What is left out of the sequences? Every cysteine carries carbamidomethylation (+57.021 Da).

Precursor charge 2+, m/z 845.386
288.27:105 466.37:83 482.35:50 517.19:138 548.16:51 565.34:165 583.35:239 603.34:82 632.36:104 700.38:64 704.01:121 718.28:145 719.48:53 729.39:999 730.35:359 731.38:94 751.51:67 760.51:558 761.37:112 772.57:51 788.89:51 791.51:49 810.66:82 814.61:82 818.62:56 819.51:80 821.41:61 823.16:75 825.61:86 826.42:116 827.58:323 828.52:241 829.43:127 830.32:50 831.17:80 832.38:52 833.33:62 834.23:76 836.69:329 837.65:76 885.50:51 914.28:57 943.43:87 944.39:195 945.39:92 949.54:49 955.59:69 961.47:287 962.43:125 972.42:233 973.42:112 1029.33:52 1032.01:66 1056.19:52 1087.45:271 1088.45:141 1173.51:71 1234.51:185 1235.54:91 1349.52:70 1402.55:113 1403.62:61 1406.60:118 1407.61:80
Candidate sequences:
  GLLGDFDENPDNDLR (confident, 99%)
Mods: none; Molecular formula: C71H108N20O28; Calculated monoisotopic mass: 1688.7642 Da; Matched intensity: 65%; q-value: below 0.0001; Order not fixed by the main ion series: G1-L2, E8-N9, N12-D13, L14-R15
Assigned peaks: 288.27 = y2 | 517.19 = y4 | 603.34 = b6 | 632.36 = y5 | 700.38 = b7-18 | 704.01 = y12(2+) | 718.28 = b7 | 729.39 = y6 | 730.35 = y6 M+1 | 751.51 = y13-18(2+) | 760.51 = y13(2+) | 826.42 = y7-17 | 836.69 = precursor-18(2+) | 943.43 = b9-18 | 944.39 = b9-17 | 945.39 = b9-17 M+1 | 961.47 = b9 | 962.43 = b9 M+1 | 972.42 = y8 | 973.42 = y8 M+1 | 1087.45 = y9 | 1088.45 = y9 M+1 | 1173.51 = b11 | 1234.51 = y10 | 1235.54 = y10 M+1 | 1349.52 = y11 | 1402.55 = b13 | 1403.62 = b13 M+1 | 1406.60 = y12 | 1407.61 = y12 M+1

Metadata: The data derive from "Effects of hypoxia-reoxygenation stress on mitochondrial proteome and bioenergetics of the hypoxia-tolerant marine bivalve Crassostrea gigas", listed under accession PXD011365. Source organism: Magallana gigas. Sample conditions: material: gill mitochondria; extract: phosphoprotein-enriched mitochondrial proteins. Digestion: trypsin. Low-resolution MS/MS; allow 0.5 m/z on fragment masses.